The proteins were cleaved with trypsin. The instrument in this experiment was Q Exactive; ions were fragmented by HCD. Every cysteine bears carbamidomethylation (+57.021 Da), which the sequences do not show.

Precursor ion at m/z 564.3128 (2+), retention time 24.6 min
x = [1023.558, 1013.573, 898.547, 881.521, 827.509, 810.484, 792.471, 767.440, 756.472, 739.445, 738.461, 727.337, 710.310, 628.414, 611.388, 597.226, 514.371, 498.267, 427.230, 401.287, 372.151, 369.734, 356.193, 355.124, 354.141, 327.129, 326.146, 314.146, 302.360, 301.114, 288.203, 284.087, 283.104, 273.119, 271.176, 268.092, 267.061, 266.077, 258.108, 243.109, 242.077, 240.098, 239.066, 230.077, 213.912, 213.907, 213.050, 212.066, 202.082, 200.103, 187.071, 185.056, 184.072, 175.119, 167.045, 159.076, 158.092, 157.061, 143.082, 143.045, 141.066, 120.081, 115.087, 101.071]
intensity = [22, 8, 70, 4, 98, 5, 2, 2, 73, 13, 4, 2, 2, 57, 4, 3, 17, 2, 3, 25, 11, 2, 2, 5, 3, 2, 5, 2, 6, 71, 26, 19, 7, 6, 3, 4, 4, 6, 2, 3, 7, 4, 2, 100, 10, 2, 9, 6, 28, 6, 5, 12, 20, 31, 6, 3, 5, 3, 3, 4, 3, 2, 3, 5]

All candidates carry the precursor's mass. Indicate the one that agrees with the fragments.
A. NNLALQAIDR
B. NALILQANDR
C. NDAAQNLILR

Select C (NDAAQNLILR). Match counts for b and y ions: 2 for A, 2 for B and 13 for C.

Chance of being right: 99%
Identified fragments: y1 +R (175.119), y2 +L (288.203), y3 +I (401.287), y4 +L (514.371), y5 +N (628.414), y6 +Q (756.472), y7 +A (827.509), y8 +A (898.547), y9 +D (1013.573), b2 +ND (230.077), b3 +A (301.114), b4 +A (372.151), b7 +QNL (727.337), y1-NH3 (158.092), y2-NH3 (271.176), y5-NH3 (611.388), y6-NH3 (739.445), y7-NH3 (810.484), y8-NH3 (881.521), b2-H2O (212.066), b2-NH3 (213.050), b3-H2O (283.104), b3-NH3 (284.087), b4-H2O (354.141), b4-NH3 (355.124), b6-NH3 (597.226), b7-NH3 (710.310), a2 (202.082), a3 (273.119), internal AA-CO (115.087), internal AA (143.082), internal DA-CO (159.076), internal DA (187.071), internal AQ (200.103), internal QN (243.109), internal DAA (258.108), internal AQN (314.146), internal QNL (356.193), internal AQNL (427.230), imm(Q) (101.071)